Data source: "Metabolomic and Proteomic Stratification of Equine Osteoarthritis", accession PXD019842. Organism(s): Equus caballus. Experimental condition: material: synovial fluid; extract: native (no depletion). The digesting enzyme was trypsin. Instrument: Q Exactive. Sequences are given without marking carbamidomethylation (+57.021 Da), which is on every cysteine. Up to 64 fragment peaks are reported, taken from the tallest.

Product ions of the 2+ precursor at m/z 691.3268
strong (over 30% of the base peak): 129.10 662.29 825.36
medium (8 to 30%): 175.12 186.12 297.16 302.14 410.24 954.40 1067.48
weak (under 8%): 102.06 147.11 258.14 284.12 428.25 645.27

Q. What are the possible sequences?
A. EGKLEYPTCER (prob. 99%)

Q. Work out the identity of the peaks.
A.
  102.06 a1
  175.12 y1
  186.12 internal-GK
  297.16 b3-H2O
  410.24 b4-H2O
  428.25 b4
  645.27 y5-NH3
  662.29 y5
  825.36 y6
  954.40 y7
  1067.48 y8

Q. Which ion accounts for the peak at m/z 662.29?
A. m/z 662.29 is identified as y5, representing the last 5 residues (PTCER), charge 1+.